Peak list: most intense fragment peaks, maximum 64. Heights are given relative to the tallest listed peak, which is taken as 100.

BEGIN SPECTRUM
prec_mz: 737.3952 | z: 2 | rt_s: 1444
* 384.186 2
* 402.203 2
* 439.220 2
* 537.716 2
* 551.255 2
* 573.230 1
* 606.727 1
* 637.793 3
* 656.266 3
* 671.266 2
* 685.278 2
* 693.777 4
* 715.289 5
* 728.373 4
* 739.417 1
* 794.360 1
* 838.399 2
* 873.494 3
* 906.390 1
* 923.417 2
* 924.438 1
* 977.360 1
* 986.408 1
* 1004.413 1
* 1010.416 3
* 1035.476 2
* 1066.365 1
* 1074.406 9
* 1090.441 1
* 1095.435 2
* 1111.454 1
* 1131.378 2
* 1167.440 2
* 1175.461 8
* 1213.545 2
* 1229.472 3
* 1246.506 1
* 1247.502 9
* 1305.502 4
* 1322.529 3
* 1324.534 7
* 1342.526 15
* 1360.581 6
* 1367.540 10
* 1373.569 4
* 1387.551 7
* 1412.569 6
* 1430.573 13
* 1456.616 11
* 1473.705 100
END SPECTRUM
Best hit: LEETKGQINNSIK 0.60
Precursor neutral mass: 1472.776 Da
Explained peaks:
m/z 873.494: y8

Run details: The sample is from Homo sapiens. The sample: material: esophageal biopsy. The peptides come from proteins digested with trypsin. Acquisition was done on timsTOF Pro 2.